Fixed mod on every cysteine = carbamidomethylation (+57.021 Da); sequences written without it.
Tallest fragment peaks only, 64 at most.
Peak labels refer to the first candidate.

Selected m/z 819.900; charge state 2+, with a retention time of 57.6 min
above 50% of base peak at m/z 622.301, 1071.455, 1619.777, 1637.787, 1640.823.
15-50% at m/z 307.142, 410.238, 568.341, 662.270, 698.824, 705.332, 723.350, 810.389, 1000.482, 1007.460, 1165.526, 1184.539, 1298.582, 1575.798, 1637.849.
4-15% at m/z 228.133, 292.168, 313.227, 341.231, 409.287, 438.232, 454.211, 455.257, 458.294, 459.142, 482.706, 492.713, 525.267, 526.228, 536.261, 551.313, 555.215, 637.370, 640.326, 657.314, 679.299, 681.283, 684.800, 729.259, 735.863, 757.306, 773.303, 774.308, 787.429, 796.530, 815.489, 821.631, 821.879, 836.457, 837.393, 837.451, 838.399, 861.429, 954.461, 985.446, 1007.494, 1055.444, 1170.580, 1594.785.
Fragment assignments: b3 228.133; y2 307.142; b5-17 438.232; y3 454.211; b5 455.257; y8^2 492.713; b6-17 551.313; b6 568.341; y5 622.301; b7-18 637.370; y6-18 705.332; y6 723.350; y7 837.393; b10-17 1000.482; y9-64 1007.460; y9 1071.455; y10 1184.539; y11 1298.582
Sequence: AGVINLSM[+15.9949]NTPAFCK [99%]
PTMs: oxidation on M8 | Formula: C70H115N19O22S2 | Monoisotopic mass: 1637.7905 Da | Intensity explained: 36% | Bond coverage: 10 of 14

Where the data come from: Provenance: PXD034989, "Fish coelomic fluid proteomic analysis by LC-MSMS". Protein digestion was performed with trypsin. The instrument in this experiment was timsTOF Pro.